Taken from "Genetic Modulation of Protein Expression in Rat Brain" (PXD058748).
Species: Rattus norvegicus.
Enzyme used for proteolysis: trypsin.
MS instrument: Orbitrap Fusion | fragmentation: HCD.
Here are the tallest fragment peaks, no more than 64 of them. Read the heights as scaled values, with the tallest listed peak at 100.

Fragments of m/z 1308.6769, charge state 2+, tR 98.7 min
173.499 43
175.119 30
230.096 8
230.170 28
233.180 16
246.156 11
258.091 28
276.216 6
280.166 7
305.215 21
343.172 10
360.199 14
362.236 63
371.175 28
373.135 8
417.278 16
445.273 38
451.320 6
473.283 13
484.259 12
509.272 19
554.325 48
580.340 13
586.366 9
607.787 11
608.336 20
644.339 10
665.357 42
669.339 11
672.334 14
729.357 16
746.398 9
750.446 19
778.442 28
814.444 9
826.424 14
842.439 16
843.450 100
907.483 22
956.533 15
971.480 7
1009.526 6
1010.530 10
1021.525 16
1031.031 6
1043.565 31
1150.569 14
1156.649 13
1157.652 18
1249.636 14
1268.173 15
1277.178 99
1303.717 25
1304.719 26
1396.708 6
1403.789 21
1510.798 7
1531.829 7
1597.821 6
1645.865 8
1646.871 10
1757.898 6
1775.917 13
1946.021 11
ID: [TMTpro]-GM[Oxidation]YGIENEVFLSLPC[Carbamidomethyl]ILNAR (near certain)
PTMs: a TMTpro tag on the N-terminus, oxidation on M2 and carbamidomethylation on C15
Molecular formula: C110[13C]7H187N27[15N]2O34S2
Theoretical neutral mass: 2615.3412 Da
Share of listed intensity explained: 64%
Backbone bonds with an ion: 18 of 19
Taxon: Rattus norvegicus
Peaks accounted for:
175.119,y1
246.156,y2
305.215,cleaved tag
343.172,y3-NH3
360.199,y3
362.236,b1
371.175,LPC[Carbamidomethyl] internal
373.135,ENE internal
445.273,b2-CH4SO
473.283,y4
484.259,LPC[Carbamidomethyl]I internal
509.272,b2
586.366,y5
608.336,b3-CH4SO
644.339,a3
665.357,b4-CH4SO
669.339,PC[Carbamidomethyl]ILNA internal
672.334,b3
729.357,b4
746.398,y6
778.442,b5-CH4SO
814.444,a5
826.424,y7-NH3
842.439,b5
843.450,y7
907.483,b6-CH4SO
956.533,y8
971.480,b6
1021.525,b7-CH4SO
1043.565,y9
1150.569,b8-CH4SO
1156.649,y10
1157.652,y10 iso1
1249.636,b9-CH4SO
1303.717,y11
1304.719,y11 iso1
1396.708,b10-CH4SO
1531.829,y13
1645.865,y14
1646.871,y14 iso1
1757.898,y15-NH3